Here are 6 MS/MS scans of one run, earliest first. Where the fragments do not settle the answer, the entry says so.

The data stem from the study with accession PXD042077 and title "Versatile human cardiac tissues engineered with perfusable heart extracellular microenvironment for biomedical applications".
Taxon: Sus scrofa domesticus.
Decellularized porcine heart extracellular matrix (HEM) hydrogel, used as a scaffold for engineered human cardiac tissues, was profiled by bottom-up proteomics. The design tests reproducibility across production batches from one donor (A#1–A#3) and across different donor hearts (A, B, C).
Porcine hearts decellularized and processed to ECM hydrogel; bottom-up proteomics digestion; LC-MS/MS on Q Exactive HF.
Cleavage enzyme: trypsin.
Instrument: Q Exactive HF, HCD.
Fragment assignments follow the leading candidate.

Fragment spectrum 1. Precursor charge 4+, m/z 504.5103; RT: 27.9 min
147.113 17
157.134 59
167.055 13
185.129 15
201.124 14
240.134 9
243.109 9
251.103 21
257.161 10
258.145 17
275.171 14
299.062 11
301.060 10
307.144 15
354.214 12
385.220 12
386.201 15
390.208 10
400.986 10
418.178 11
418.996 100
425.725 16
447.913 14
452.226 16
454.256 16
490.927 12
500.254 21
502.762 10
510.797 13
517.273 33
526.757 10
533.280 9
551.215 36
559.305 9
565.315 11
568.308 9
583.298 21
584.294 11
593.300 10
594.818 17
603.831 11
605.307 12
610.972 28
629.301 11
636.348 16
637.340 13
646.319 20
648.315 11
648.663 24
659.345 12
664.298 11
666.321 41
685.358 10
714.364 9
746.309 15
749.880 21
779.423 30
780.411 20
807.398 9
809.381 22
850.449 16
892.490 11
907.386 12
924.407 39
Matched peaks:
m/z 147.113: y1
m/z 157.134: a2
m/z 185.129: b2
m/z 243.109: internal-NQ
m/z 257.161: y2-H2O
m/z 258.145: y2-NH3
m/z 275.171: y2
m/z 385.220: y3-H2O
m/z 386.201: y3-NH3
m/z 425.725: b7++
m/z 452.226: internal-EH(+57.02)K
m/z 500.254: b12+++
m/z 517.273: y4
m/z 526.757: y8++
m/z 583.298: y9++
m/z 594.818: b10-H2O++
m/z 603.831: b10++
m/z 610.972: y14+++
m/z 629.301: y5-NH3
m/z 636.348: b5
m/z 646.319: y5
m/z 648.663: y15+++
m/z 685.358: b11++
m/z 749.880: b12++
m/z 809.381: y6
m/z 850.449: b7
m/z 907.386: y7-NH3
m/z 924.407: y7
Best hit: ALEH(+57.02)KVDLKDYENQQK
Confidence: 40%
Alternatives: (+57.02)-ALEHKVDLKDYENQQK (25%); ALEHK(+57.02)VDLKDYENQQK (5%)
Positional isomers that this scan does not fully resolve.

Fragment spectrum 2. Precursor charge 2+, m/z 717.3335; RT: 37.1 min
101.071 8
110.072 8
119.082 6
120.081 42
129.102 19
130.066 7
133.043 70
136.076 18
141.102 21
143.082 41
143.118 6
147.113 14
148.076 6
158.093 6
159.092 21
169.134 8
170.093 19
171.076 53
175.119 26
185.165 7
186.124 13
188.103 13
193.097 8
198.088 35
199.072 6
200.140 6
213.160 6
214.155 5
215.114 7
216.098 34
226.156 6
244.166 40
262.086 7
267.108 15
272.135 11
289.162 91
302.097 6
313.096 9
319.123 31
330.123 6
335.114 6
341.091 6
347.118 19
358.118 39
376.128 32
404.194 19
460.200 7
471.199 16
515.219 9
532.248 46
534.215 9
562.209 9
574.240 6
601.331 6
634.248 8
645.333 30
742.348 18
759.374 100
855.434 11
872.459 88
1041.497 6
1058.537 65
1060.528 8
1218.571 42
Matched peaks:
m/z 101.071: Q immonium
m/z 133.043: C(cam) immonium
m/z 158.093: y1-NH3
m/z 159.092: W immonium
m/z 175.119: y1
m/z 188.103: a2
m/z 198.088: b2-H2O
m/z 216.098: b2
m/z 262.086: internal-TC(+57.02)
m/z 272.135: y2-NH3
m/z 289.162: y2
m/z 319.123: internal-C(+57.02)W-CO
m/z 347.118: internal-C(+57.02)W
m/z 358.118: b3-H2O
m/z 376.128: b3
m/z 404.194: y3
m/z 460.200: internal-C(+57.02)WL
m/z 515.219: y4-NH3
m/z 532.248: y4
m/z 534.215: a4
m/z 562.209: b4
m/z 645.333: y5
m/z 742.348: y6-NH3
m/z 759.374: y6
m/z 855.434: y7-NH3
m/z 872.459: y7
m/z 1058.537: y8
m/z 1218.571: y9
Best hit: (+57.02)-GTC(+57.02)WLNIQDNR
Confidence: 75%

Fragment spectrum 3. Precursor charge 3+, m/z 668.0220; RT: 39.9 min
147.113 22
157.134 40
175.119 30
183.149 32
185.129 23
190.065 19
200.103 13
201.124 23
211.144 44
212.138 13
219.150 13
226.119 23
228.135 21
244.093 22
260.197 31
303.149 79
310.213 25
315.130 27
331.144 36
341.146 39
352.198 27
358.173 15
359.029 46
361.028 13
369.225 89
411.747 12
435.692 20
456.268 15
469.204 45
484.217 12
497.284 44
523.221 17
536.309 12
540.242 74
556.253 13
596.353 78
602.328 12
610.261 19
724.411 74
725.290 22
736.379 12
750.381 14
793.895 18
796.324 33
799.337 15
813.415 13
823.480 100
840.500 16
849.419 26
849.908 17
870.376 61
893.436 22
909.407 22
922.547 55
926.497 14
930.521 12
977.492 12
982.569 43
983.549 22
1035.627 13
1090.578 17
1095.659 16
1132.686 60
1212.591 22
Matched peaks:
m/z 175.119: y1
m/z 183.149: internal-LP-CO
m/z 190.065: a1
m/z 200.103: internal-QA
m/z 211.144: internal-LP
m/z 226.119: internal-PQ
m/z 228.135: internal-VQ
m/z 244.093: internal-QD
m/z 303.149: a2
m/z 310.213: internal-PLV
m/z 315.130: internal-DQA
m/z 331.144: b2
m/z 341.146: internal-PQD
m/z 352.198: y3-NH3
m/z 369.225: y3
m/z 469.204: internal-PQDQ
m/z 497.284: y4
m/z 540.242: internal-PQDQA
m/z 556.253: b4
m/z 596.353: y5
m/z 724.411: y6
m/z 799.337: b6
m/z 823.480: y7
m/z 870.376: b7
m/z 922.547: y8
m/z 1035.627: y9
m/z 1132.686: y10
Best hit: (+57.02)-C(+57.02)LPQDQAPLVVQVQPPR
Confidence: 65%

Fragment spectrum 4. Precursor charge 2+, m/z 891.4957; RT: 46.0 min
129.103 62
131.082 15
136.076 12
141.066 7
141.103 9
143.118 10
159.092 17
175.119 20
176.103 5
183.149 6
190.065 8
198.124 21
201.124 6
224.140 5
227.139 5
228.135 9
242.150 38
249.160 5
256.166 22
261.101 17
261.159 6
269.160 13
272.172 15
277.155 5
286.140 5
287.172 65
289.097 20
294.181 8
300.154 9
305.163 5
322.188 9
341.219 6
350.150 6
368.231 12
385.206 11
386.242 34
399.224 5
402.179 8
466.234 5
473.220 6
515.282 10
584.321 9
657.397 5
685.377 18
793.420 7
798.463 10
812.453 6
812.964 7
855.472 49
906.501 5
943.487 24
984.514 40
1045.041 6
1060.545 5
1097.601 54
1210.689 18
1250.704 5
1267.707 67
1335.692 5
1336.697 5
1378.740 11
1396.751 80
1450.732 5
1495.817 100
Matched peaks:
m/z 131.082: a1
m/z 136.076: Y immonium
m/z 175.119: y1
m/z 269.160: b2-H2O
m/z 286.140: internal-VEG
m/z 287.172: b2
m/z 300.154: internal-EGL
m/z 305.163: y2-NH3
m/z 322.188: y2
m/z 368.231: b3-H2O
m/z 386.242: b3
m/z 399.224: internal-VEGL
m/z 515.282: b4
m/z 584.321: y4
m/z 798.463: b7
m/z 812.453: y14++
m/z 855.472: y7
m/z 984.514: y8
m/z 1210.689: y10
m/z 1267.707: y11
m/z 1378.740: y12-H2O
m/z 1396.751: y12
m/z 1495.817: y13
Best hit: (+57.02)-TKVEGLLEGLTYVFR
Confidence: 85%
Formula: C82H132N20O24
Precursor mass error: +2.5 ppm

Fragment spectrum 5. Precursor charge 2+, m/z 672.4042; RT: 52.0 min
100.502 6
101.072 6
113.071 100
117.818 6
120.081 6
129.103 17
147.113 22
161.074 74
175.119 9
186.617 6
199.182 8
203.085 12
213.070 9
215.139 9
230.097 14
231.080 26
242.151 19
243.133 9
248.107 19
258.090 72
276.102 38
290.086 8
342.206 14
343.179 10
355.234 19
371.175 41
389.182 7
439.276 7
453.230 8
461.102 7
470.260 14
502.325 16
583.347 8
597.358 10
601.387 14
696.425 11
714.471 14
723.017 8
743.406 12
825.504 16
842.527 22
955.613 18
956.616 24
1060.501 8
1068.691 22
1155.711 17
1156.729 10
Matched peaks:
m/z 101.072: Q immonium
m/z 129.103: y1-H2O
m/z 147.113: y1
m/z 161.074: a1
m/z 215.139: internal-EI-CO
m/z 243.133: internal-EI
m/z 248.107: a2
m/z 258.090: b2-H2O
m/z 276.102: b2
m/z 355.234: internal-LLQ
m/z 371.175: b3-H2O
m/z 389.182: b3
m/z 470.260: internal-QLVE
m/z 502.325: y4
m/z 601.387: y5
m/z 714.471: y6
m/z 743.406: b6
m/z 825.504: y7-NH3
m/z 842.527: y7
m/z 955.613: y8
m/z 1068.691: y9
Best hit: (+57.02)-MSLLQLVEILK
Confidence: 60%
Alternatives: M(+57.02)SLLQLVEILK (15%)
Positional isomers that this scan does not fully resolve.

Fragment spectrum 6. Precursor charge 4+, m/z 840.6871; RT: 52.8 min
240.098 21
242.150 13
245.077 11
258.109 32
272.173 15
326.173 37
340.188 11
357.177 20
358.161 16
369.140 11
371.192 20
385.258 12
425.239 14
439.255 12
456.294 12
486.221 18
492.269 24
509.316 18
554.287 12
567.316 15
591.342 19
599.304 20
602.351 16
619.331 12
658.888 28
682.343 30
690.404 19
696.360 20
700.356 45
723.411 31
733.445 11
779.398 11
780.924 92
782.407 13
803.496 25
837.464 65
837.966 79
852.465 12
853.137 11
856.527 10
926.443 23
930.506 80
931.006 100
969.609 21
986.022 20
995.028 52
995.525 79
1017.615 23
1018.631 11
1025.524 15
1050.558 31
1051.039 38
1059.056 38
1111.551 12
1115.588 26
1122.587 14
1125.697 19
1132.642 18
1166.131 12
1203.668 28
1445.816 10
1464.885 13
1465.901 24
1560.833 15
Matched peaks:
m/z 272.173: y2
m/z 357.177: b3
m/z 486.221: b4
m/z 599.304: b5
m/z 619.331: y10++
m/z 682.343: b6-H2O
m/z 696.360: y5
m/z 700.356: b6
m/z 779.398: b7-H2O
m/z 926.443: b8
m/z 1025.524: b9
m/z 1111.551: y18++
Best hit: VEQELTPEVLQEWLDELADTLLVVH(+57.02)MPR
Confidence: 30%
Alternatives: VEQELTPEVLQEWLDELADTLLVVHM(+57.02)PR (10%)
Positional isomers that this scan does not fully resolve.